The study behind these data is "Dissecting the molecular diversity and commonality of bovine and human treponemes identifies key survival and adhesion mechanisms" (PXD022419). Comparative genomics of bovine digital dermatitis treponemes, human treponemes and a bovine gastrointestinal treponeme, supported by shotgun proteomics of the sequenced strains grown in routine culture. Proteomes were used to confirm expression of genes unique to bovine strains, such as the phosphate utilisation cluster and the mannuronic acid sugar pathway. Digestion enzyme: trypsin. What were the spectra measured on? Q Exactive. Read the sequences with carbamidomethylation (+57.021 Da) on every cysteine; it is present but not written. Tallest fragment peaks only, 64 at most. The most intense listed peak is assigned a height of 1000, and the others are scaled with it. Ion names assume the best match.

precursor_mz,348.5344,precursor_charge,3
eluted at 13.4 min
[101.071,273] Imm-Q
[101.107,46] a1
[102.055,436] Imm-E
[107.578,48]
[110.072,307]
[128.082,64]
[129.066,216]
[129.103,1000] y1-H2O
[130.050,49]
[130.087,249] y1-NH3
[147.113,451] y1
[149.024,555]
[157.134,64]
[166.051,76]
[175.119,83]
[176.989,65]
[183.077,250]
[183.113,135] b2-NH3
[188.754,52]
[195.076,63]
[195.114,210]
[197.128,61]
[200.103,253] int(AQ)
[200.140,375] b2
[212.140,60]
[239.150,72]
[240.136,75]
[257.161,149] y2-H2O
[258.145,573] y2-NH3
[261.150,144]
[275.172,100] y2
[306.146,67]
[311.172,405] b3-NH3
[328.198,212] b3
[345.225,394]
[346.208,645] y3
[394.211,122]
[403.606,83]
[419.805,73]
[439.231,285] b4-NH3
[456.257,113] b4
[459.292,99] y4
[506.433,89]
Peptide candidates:
- KAQQELAQK (confidence 99%)
Mods: none | Formula: C44H78N14O15 | Cleavages seen: 7 of 8 | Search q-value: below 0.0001 | Residues the ladder does not order: K1-A2